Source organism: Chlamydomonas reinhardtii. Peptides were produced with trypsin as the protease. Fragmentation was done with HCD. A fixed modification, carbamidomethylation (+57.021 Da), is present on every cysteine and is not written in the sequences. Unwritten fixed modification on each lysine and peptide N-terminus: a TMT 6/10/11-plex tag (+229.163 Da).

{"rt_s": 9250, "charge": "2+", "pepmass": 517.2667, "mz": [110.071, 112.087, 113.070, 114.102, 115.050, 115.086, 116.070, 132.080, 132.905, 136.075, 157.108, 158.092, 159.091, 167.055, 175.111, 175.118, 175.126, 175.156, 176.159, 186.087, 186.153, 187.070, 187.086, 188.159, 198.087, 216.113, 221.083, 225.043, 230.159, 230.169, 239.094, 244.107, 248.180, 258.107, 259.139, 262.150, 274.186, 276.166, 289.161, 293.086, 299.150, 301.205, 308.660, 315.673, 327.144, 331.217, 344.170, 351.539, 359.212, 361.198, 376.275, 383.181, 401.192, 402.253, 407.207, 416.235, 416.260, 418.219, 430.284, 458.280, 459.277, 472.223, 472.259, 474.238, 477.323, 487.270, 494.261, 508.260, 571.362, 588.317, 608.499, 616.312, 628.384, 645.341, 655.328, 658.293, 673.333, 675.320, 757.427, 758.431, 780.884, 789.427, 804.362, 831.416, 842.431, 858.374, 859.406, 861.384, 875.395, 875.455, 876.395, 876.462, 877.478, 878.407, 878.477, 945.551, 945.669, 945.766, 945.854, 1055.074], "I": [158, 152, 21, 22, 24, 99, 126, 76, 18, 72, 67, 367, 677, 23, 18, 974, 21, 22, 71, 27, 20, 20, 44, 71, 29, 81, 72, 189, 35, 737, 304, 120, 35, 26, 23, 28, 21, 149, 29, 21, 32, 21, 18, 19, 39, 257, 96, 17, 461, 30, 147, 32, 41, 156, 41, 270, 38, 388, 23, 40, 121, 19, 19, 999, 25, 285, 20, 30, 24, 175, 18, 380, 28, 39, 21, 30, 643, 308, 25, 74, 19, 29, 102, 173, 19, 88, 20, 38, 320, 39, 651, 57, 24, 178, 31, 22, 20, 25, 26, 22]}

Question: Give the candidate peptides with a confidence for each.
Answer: EGAEGWR
Estimated probability: 0.99

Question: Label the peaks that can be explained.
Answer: 175.118 = y1; 230.169 = cleaved tag; 159.091 = immonium W; 673.333 = b5; 359.212 = b1; 418.219 = y3; 616.312 = b4; 158.092 = y1-NH3; 675.320 = y6; 487.270 = b3; 416.235 = b2; 331.217 = a1; 588.317 = a4; 831.416 = a6; 112.087 = immonium R-NH3; 459.277 = a3; 244.107 = GW internal; 344.170 = y2-NH3; 216.113 = GW-CO internal; 157.108 = y1-H2O; 401.192 = y3-NH3; 645.341 = a5; 361.198 = y2; 508.260 = parent-H2O^2; 658.293 = y6-NH3; 258.107 = GAE internal; 655.328 = b5-H2O; 187.070 = EG internal; 859.406 = b6

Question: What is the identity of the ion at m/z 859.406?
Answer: m/z 859.406 corresponds to b6, i.e. the first 6 residues (EGAEGW), charge 1+.

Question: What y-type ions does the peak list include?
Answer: y1, y2, y3 and y6.

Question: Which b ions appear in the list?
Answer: b1, b2, b3, b4, b5 and b6.